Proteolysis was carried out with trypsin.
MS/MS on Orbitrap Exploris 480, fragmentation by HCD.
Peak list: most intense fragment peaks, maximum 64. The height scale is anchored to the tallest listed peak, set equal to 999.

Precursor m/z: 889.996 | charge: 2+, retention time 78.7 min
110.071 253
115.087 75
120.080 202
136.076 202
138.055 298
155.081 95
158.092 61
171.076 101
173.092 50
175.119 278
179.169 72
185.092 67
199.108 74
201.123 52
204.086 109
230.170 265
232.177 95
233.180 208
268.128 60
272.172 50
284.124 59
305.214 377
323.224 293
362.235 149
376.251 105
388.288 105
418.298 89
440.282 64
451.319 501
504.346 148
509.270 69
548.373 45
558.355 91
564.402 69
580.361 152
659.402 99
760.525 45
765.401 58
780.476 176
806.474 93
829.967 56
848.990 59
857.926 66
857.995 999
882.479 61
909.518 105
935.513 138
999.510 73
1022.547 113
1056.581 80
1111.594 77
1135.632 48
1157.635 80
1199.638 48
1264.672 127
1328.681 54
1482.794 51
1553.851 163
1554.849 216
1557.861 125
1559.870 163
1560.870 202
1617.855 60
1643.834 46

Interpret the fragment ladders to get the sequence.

Converting the precursor at m/z 889.996 (2+) to neutral mass gives 1777.977 Da.

Take water plus a proton (19.018) as the start and read the y series from the C-terminus:
y1 451.319: +432.301 = K(+304.21)
y2 580.361: +129.042 = E
y4 780.476: +200.115 = a mass that would fit L/I + S, or T + V
y5 909.518: +129.042 = E
y6 1056.581: +147.063 = F
y7 1157.635: +101.054 = T
Between the last y ion and the whole peptide (MH+): 621.35 = a gap (residues unknown)

b series, N-terminal residue first, counted from a proton (1.007):
b1 362.235: +361.228 = G with the terminal +304.21
b2 509.270: +147.035 = M(+15.99)
b? 999.510: +490.240 = a gap (residues unknown)
b? 1199.638: +200.128 = a mass that would fit L/I + S, or T + V
b? 1328.681: +129.043 = E
MH+ - H2O - last b ion: 432.29 = K(+304.21)

The complement of y 1157.635 lies 113.09 from b 509.270: L/I

So far the sequence reads (+304.21)-GM(+15.99)LTFE[200.128]EK(+304.21), with masses in place of the unread parts. L stands for leucine or isoleucine, which have the same mass.

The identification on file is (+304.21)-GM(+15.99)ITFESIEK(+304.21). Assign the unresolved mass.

SI weighs 200.116, for the gap of 200.128.
Its calculated mass is 1777.978 Da, and the precursor gives 1777.977.

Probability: 99%
Ions assigned: 120.08 -> Imm-F, 305.21 -> intact tag, 362.24 -> b1, 451.32 -> y1, 509.27 -> b2, 558.36 -> b3-CH4SO, 580.36 -> y2, 659.40 -> b4-CH4SO, 780.48 -> y4, 806.47 -> b5-CH4SO, 858.00 -> parent-CH4SO++, 909.52 -> y5, 935.51 -> b6-CH4SO, 999.51 -> b6, 1022.55 -> b7-CH4SO, 1056.58 -> y6, 1135.63 -> b8-CH4SO, 1157.64 -> y7, 1199.64 -> b8, 1264.67 -> b9-CH4SO, 1328.68 -> b9